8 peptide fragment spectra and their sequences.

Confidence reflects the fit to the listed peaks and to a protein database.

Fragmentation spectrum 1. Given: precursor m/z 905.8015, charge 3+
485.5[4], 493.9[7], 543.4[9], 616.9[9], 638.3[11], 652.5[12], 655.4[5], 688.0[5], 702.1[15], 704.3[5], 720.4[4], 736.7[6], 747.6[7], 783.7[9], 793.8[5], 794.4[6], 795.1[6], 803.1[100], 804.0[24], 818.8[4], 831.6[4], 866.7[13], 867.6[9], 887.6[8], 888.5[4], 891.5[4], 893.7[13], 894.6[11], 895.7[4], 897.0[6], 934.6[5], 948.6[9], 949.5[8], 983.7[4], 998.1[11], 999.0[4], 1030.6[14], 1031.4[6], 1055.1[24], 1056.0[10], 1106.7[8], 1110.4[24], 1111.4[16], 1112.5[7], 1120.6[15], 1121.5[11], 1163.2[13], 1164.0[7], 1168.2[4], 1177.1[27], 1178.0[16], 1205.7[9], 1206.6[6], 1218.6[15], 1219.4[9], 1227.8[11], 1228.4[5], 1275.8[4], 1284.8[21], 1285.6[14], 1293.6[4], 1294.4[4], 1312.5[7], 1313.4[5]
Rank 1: RRNEVPPHVFAVSDGAYVNMLTNK via the M+1 peak [secure]
Share of listed intensity explained: 54%
Taxon: Bemisia tabaci
Measured neutral mass: 2714.383 Da (M+1 peak)
Peak assignments: b8²⁺ (493.9), b9²⁺ (543.4), b10²⁺ or y17-H2O³⁺ (616.9), b5-NH3 (638.3), b11²⁺ (652.5), b5 (655.4), b12²⁺ (702.1), y6 (720.4), b14²⁺ (803.1), b17²⁺ (948.6), b18²⁺ (998.1), y19²⁺ (1030.6), b19²⁺ (1055.1), y10 (1110.4), y10 isotope (1111.4), b20²⁺ (1120.6), b21²⁺ (1177.1), b22-H2O²⁺ (1218.6), b22²⁺ (1227.8), b23²⁺ (1284.8), y12 (1312.5), y12 isotope (1313.4)

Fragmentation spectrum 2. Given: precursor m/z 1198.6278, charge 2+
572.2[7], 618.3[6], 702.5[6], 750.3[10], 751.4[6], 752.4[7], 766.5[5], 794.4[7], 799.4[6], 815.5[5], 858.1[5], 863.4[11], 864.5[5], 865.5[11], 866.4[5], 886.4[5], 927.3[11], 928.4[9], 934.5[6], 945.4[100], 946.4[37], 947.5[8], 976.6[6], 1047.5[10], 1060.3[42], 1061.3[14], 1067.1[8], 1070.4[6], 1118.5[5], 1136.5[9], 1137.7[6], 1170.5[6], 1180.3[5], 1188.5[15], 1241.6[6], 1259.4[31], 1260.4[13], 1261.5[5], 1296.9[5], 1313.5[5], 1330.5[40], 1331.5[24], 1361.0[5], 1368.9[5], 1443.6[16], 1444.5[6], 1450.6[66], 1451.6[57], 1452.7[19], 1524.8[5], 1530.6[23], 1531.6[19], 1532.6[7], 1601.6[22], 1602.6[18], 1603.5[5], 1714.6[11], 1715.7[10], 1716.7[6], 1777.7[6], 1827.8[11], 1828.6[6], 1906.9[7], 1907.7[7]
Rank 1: YVAAYLLASLAAKDPTEEDINK via the M+1 peak [secure]
Share of listed intensity explained: 80%
Taxon: Bemisia tabaci
Measured neutral mass: 2395.241 Da (M+1 peak)
Peak assignments: y5 (618.3), b7 (794.4), b8 (865.5), b8 isotope (866.4), y8-H2O (927.3), b9-H2O (934.5), y8 (945.4), y8 isotope (946.4), b10-H2O (1047.5), y9 (1060.3), y9 isotope (1061.3), y20²⁺ (1067.1), b11-H2O (1118.5), b11 (1136.5), b11 isotope (1137.7), y10-H2O (1170.5), y10 (1188.5), y11-H2O (1241.6), y11 (1259.4), y11 isotope (1260.4), y12-NH3 (1313.5), y12 (1330.5), y12 isotope (1331.5), y13 (1443.6), y13 isotope (1444.5), b14 (1450.6), b14 isotope (1451.6), y14 (1530.6), y14 isotope (1531.6), y15 (1601.6), y15 isotope (1602.6), y16 (1714.6), y16 isotope (1715.7), b17 (1777.7), y17 (1827.8), y17 isotope (1828.6), b18 (1906.9), b18 isotope (1907.7)

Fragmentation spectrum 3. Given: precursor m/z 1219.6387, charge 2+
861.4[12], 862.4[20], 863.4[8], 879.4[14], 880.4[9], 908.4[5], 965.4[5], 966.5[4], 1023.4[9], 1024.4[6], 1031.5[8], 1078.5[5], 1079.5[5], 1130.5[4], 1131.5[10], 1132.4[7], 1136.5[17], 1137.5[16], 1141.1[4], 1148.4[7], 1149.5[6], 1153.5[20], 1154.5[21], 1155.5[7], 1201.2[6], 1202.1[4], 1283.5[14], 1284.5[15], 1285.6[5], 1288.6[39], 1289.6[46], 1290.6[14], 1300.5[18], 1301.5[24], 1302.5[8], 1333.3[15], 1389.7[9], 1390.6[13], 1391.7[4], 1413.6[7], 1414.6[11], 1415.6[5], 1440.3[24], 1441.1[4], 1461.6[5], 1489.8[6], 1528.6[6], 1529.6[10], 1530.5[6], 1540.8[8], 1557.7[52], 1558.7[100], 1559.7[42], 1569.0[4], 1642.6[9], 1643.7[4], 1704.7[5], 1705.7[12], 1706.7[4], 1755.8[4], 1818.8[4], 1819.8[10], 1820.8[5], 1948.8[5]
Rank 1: EFVLENFPATPILN[Deamidated]YALEVEK via the M+1 peak [probable]
Share of listed intensity explained: 48%
Taxon: Bemisia tabaci
Measured neutral mass: 2437.263 Da (M+1 peak)
Peak assignments: b7-H2O (861.4), b7-NH3 (862.4), b7-NH3 isotope (863.4), b7 (879.4), b7 isotope (880.4), y18²⁺ (1031.5), y9 (1079.5), b10-H2O (1130.5), b10-NH3 (1131.5), b10-NH3 isotope (1132.4), b10 (1148.4), b10 isotope (1149.5), y20²⁺ (1154.5), y11 (1289.6), y11 isotope (1290.6), y12 (1390.6), y12 isotope (1391.7), y13 (1461.6), y14-H2O (1540.8), y14 (1558.7), y14 isotope (1559.7), y15 (1705.7), y15 isotope (1706.7), y16 (1819.8), y17 (1948.8)

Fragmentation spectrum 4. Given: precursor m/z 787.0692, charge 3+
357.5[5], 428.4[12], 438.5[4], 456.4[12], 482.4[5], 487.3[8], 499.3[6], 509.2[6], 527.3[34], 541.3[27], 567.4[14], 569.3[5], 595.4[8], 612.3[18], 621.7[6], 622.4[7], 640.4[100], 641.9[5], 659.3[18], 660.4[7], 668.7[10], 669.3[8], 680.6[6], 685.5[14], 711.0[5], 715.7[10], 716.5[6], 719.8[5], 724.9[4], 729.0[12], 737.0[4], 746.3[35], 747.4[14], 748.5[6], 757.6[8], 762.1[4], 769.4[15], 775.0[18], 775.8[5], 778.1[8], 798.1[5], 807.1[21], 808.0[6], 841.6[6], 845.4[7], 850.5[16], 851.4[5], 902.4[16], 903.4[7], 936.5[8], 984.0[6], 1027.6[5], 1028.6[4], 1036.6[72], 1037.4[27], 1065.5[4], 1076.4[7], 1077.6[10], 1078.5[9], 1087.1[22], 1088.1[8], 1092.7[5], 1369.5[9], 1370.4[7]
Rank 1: GKTPAEAQKELESSGVSGDALQR via the M+1 peak [secure]
Share of listed intensity explained: 45%
Measured neutral mass: 2358.186 Da (M+1 peak)
Peak assignments: b12³⁺ (428.4), b9²⁺ (456.4), y4 (487.3), b17³⁺ (567.4), b12²⁺ (641.9), y6 (659.3), y6 isotope (660.4), b13²⁺ (685.5), b14²⁺ (729.0), y7 (746.3), y7 isotope (747.4), b15²⁺ (757.6), b16²⁺ (807.1), y8 (845.4), b17²⁺ (850.5), y9 (902.4), y9 isotope (903.4), b19²⁺ (936.5), y20²⁺ (1036.6), y11 (1076.4), y21²⁺ (1087.1), b22²⁺ (1092.7), b13 (1369.5), b13 isotope (1370.4)

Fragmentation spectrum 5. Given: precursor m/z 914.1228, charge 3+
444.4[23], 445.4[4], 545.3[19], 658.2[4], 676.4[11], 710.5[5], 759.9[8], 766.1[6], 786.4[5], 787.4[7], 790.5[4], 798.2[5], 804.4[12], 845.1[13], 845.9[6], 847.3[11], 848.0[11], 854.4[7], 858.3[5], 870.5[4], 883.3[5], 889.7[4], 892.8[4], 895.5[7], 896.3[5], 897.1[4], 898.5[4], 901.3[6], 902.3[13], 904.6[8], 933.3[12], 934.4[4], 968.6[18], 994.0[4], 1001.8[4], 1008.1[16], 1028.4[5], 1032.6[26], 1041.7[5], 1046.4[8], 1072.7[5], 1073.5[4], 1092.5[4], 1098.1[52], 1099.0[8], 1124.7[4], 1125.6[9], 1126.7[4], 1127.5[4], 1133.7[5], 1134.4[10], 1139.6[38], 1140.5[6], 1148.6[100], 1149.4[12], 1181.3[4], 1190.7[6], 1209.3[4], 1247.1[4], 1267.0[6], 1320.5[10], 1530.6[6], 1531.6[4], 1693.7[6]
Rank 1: VFLIFDGIHYDPLYLEQMTPDGR via the M+1 peak [secure]
Share of listed intensity explained: 64%
Taxon: Bemisia tabaci
Measured neutral mass: 2739.347 Da (M+1 peak)
Peak assignments: y4 (444.4), y4 isotope (445.4), y5 (545.3), y6 (676.4), y12²⁺ (710.5), b13²⁺ (766.1), y7-H2O (786.4), y7-NH3 (787.4), y7 (804.4), b14²⁺ (847.3), y8 (933.3), y8 isotope (934.4), b16²⁺ (968.6), y9-H2O (1028.4), b17²⁺ (1032.6), y9 (1046.4), b18²⁺ (1098.1), y19²⁺ (1134.4), b19-H2O²⁺ (1139.6), b19²⁺ (1148.6), y20²⁺ (1190.7), y21²⁺ (1247.1), y22²⁺ or b11 (1320.5), b13 (1530.6), b13 isotope (1531.6), b14 (1693.7)

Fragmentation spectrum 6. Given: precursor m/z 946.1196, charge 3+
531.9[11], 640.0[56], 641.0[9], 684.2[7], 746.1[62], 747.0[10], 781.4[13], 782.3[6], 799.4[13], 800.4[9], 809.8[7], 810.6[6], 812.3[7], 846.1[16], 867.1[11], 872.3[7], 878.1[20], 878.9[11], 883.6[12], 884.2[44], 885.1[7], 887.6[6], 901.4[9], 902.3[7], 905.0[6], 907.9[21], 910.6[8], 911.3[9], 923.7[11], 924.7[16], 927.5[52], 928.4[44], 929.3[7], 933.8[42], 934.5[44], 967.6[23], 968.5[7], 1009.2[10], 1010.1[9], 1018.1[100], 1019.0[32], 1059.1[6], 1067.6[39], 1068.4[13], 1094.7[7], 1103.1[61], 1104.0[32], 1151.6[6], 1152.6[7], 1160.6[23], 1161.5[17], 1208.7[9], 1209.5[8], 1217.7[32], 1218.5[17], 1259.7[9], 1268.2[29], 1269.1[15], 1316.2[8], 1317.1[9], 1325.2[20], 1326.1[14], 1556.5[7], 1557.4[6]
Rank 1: NANTNDAVTSNNKPDSEERLNEFVR via the M+2 peak [secure]
Share of listed intensity explained: 56%
Measured neutral mass: 2835.337 Da (M+2 peak)
Peak assignments: y8²⁺ (531.9), y10²⁺ (640.0), b7-NH3 (684.2), y12²⁺ (746.1), y13²⁺ (809.8), y21³⁺ (812.3), y22³⁺ (846.1), y14²⁺ (867.1), b17-H2O²⁺ or y23-H2O³⁺ (878.1), y23³⁺ or b9-NH3 (884.2), b9 (901.4), b9 isotope (902.3), y7 (933.8), y16²⁺ (967.6), y17-H2O²⁺ (1009.2), y17²⁺ (1018.1), y18²⁺ (1067.6), y19²⁺ (1103.1), y20-H2O²⁺ (1151.6), y20²⁺ (1160.6), y21-H2O²⁺ (1208.7), y21²⁺ (1217.7), y22²⁺ (1268.2), y23-H2O²⁺ (1316.2), y23²⁺ (1325.2), b15 (1556.5), b15 isotope (1557.4)

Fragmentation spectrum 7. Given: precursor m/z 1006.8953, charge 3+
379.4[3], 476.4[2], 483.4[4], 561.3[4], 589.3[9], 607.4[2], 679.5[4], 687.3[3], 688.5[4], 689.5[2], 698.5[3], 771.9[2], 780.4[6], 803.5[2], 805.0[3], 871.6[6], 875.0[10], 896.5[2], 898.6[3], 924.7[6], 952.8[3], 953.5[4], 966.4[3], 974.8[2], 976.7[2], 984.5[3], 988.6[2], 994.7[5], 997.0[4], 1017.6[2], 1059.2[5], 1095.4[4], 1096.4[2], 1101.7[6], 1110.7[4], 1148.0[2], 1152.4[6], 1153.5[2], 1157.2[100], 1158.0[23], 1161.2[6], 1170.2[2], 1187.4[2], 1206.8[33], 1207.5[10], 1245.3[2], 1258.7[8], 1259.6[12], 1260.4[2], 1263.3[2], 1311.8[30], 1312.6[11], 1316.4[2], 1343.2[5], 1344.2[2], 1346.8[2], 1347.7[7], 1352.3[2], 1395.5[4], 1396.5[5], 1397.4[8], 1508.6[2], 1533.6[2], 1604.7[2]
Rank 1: QPVAPIVPVTPAPEIIHYESVTPAPAPVK via the M+1 peak [probable]
Share of listed intensity explained: 55%
Taxon: Bemisia tabaci
Measured neutral mass: 3017.664 Da (M+1 peak)
Peak assignments: b6-NH3 (589.3), y7 (679.5), b7-H2O (687.3), y8 (780.4), y25³⁺ (875.0), y17²⁺ (924.7), y10 (966.4), b10-H2O (984.5), y20²⁺ (1059.2), y11 (1095.4), y11 isotope (1096.4), y22²⁺ (1157.2), b22²⁺ (1170.2), y23²⁺ (1206.8), y12 (1258.7), y25²⁺ (1311.8), y13 (1395.5)

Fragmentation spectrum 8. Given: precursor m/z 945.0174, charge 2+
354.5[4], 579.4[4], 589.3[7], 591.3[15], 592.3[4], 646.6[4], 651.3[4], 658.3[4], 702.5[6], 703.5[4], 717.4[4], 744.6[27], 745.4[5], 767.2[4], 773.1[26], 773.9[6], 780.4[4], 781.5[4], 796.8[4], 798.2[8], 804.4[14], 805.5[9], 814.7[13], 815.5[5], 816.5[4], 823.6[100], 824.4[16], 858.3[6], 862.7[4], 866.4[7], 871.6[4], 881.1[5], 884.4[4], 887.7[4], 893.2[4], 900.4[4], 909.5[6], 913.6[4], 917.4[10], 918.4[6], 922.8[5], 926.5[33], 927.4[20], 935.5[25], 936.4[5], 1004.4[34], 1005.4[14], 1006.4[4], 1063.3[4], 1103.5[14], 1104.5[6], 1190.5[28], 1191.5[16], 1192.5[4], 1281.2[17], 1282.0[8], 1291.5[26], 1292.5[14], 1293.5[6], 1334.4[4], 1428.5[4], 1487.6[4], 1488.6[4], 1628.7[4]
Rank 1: LETGPVTSVSLSKEEALK via the M+1 peak [secure]
Share of listed intensity explained: 60%
Taxon: Bemisia tabaci
Measured neutral mass: 1888.020 Da (M+1 peak)
Peak assignments: y5 (589.3), y6 (717.4), y14²⁺ (744.6), b8-H2O (767.2), y15²⁺ (773.1), y7 (804.4), y7 isotope (805.5), y16²⁺ (823.6), b9-H2O (866.4), b9 (884.4), y8-NH3 (900.4), y8 (917.4), y8 isotope (918.4), prec-H2O²⁺ (935.5), y9 (1004.4), y9 isotope (1005.4), y10 (1103.5), y10 isotope (1104.5), y11 (1190.5), y11 isotope (1191.5), y12 (1291.5), y12 isotope (1292.5), b14 (1428.5), b16 (1628.7)

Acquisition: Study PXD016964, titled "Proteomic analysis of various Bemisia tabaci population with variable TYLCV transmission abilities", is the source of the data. The sample was obtained from Bemisia tabaci. Sample conditions: material: whole adult insects; medium: cotton seedlings. Protein digestion was performed with trypsin. The measurements were made on LTQ Orbitrap Velos. Expect fragment mass errors of up to 0.5 m/z.